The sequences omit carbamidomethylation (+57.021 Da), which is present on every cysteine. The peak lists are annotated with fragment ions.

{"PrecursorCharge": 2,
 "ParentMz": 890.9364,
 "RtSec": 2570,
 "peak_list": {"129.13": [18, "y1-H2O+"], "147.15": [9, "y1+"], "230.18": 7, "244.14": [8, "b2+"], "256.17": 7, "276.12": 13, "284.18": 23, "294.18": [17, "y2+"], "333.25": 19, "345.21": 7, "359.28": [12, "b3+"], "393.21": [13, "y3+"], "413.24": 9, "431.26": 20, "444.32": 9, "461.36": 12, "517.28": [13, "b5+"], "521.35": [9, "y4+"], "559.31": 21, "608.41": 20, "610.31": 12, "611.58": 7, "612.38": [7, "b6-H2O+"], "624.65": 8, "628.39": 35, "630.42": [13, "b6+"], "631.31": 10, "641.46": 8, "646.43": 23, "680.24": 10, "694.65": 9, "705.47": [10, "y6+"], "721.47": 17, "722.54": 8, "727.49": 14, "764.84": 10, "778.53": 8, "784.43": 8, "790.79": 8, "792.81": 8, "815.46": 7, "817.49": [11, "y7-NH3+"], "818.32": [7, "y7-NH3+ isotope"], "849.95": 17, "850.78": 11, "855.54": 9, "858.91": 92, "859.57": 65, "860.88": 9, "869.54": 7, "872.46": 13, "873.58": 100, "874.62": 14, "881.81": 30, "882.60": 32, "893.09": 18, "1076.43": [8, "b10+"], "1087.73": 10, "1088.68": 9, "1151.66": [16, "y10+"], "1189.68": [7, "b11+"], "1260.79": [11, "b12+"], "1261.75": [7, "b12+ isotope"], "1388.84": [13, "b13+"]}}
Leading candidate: KN[+0.9840]DGTISTEELAQVM[+15.9949]K
Confidence: 99%
Modified residues: deamidation on N2 and oxidation on M15
Chemical formula: C73H125N19O30S
Monoisotopic mass: 1779.8560 Da
Precursor error: +1.2 ppm
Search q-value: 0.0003
Protein: Calmodulin (TGME49_305050, A0A125YT26)
Protein's organism: Toxoplasma gondii
Observed mass: 1779.858 Da
Order not fixed by the main ion series: K1-N2, G4-T5, S7-E10

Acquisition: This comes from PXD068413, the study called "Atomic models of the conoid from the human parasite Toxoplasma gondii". This one is from Toxoplasma gondii. Isolated conoid preparation run on 12% Bis-Tris SDS-PAGE, lanes cut into three sections and pooled, in-gel trypsin digestion; 2 h gradient on C18 CSH nanocolumn, Orbitrap Eclipse OT-IT-HCD. The proteins underwent trypsin digestion. The peptides were measured on Orbitrap Eclipse. Fragments were measured at unit resolution, so match them within 0.5 m/z.